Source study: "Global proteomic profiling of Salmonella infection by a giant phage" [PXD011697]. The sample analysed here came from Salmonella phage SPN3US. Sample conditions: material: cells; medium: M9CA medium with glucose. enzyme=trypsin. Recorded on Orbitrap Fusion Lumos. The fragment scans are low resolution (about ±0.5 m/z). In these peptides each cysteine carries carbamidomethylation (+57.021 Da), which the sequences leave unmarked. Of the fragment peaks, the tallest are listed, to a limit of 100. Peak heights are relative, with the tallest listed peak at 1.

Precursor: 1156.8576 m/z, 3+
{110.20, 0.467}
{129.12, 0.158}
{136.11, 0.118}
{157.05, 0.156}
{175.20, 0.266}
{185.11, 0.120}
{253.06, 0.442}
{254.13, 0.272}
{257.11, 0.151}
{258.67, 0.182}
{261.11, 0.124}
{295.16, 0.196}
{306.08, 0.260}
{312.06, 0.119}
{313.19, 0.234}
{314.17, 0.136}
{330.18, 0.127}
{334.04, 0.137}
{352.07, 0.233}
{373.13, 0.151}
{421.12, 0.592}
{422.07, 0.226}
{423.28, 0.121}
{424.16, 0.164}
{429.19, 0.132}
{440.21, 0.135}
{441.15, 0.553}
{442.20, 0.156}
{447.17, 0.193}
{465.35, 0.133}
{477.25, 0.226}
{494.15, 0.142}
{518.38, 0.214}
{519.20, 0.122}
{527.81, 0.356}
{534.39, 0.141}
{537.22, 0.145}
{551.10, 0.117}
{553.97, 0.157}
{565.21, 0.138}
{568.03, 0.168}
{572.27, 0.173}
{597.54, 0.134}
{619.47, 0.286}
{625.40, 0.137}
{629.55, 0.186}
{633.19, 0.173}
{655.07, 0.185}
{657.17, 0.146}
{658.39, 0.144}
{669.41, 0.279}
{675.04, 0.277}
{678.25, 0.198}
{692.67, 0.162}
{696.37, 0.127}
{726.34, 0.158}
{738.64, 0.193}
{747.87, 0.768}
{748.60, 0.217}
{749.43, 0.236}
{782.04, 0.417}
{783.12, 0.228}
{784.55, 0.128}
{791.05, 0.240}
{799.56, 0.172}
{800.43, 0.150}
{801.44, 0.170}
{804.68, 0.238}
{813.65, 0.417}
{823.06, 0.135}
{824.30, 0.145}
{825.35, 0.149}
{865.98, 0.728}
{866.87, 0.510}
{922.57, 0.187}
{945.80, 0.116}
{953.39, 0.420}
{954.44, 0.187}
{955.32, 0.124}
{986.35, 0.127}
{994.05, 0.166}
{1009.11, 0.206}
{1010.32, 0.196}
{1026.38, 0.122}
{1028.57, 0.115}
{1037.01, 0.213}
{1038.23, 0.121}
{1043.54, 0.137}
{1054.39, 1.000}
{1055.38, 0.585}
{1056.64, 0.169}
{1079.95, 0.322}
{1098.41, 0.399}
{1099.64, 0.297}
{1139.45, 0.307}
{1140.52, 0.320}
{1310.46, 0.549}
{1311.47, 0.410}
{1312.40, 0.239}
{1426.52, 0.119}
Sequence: RPWQGAQETPSQQMLPAHDPDCFLCAGNTR
Estimated confidence: 0.99
Competing matches: -
Modified residues: only the fixed ones
Mass error: -1.4 ppm
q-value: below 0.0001
Residues whose order the peaks leave open: R1-W3, Q4-G5, P10-Q13, P16-A17, H18-D19, P20-D21, C22-L24, C25-A26, G27-T29
Matched peaks: 110.20 = immonium H, 129.12 = a1, 157.05 = y1-H2O, 175.20 = y1, 313.19 = b5^2, 373.13 = y3-NH3, 429.19 = y4-H2O, 440.21 = b3, 447.17 = y4, 477.25 = b8^2, 527.81 = b9^2, 625.40 = b5, 678.25 = y6, 696.37 = b6, 747.87 = b13^2, 782.04 = y13^2, 813.65 = b14^2, 824.30 = b7, 865.98 = y15^2, 922.57 = y16^2, 953.39 = b8, 954.44 = b8 isotope, 1054.39 = b9, 1055.38 = b9 isotope, 1079.95 = b19^2, 1098.41 = y9, 1310.46 = y11, 1311.47 = y11 isotope